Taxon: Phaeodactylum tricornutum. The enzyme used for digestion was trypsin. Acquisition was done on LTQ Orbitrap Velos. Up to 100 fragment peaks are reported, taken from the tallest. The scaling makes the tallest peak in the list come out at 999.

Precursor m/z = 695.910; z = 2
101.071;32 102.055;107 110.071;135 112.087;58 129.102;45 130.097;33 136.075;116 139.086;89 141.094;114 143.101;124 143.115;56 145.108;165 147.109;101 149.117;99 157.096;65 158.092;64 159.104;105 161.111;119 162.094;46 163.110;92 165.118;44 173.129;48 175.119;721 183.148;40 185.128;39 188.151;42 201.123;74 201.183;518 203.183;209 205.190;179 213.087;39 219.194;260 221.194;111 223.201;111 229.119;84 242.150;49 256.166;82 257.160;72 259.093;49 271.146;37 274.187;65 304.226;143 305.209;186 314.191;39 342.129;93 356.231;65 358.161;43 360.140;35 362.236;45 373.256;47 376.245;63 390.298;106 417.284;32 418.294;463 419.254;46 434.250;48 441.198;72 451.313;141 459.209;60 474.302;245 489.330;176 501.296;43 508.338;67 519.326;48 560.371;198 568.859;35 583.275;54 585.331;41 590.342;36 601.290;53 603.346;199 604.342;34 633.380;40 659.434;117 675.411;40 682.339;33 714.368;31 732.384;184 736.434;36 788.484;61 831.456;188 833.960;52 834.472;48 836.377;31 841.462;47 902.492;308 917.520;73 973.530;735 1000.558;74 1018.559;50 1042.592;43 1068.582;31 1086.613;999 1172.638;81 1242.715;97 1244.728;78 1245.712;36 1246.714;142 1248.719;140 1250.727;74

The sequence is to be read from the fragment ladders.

The neutral mass is 1389.805 Da for the 2+ precursor at m/z 695.910.

We read the y series from the C-terminus, starting from water plus a proton (19.018):
y1 175.119: +156.101 = R
y2 274.187: +99.068 = V
y3 373.256: +99.069 = V
y4 474.302: +101.046 = T
y5 603.346: +129.044 = E
y6 732.384: +129.038 = E
y7 831.456: +99.072 = V
y8 902.492: +71.036 = A
y9 973.530: +71.038 = A
How far from the last y ion to MH+? 417.28 = L/I with the terminal +304.21

The b ions, taken from the N-terminus, build up from a proton (1.007):
b1 418.294: +417.287 = L/I with the terminal +304.21
b2 489.330: +71.036 = A
b3 560.371: +71.041 = A
b4 659.434: +99.063 = V
b5 788.484: +129.050 = E
b6 917.520: +129.036 = E
b7 1018.559: +101.039 = T
What is left from the last b ion to MH+ less water: 354.24 = unidentified residues

Matched to [iTRAQ8plex]-LAAVEETVVR, 1389.813 Da calc. Telling L from I takes more than these masses.

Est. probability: 0.99
Assignments:
- imm(E), 102.055
- imm(R-NH3), 112.087
- y1-NH3, 158.092
- y1, 175.119
- internal AAV, 242.150
- y2-NH3, 257.160
- y2, 274.187
- internal EET-H2O, 342.129
- y3-NH3, 356.231
- internal VEE, 358.161
- internal EET, 360.140
- y3, 373.256
- a1, 390.298
- b1, 418.294
- internal VEET, 459.209
- y4, 474.302
- b2, 489.330
- b3, 560.371
- y5-H2O, 585.331
- y5, 603.346
- b4, 659.434
- y6-H2O, 714.368
- y6, 732.384
- b5, 788.484
- y7, 831.456
- y8, 902.492
- b6, 917.520
- y9, 973.530
- b7-H2O, 1000.558
- b7, 1018.559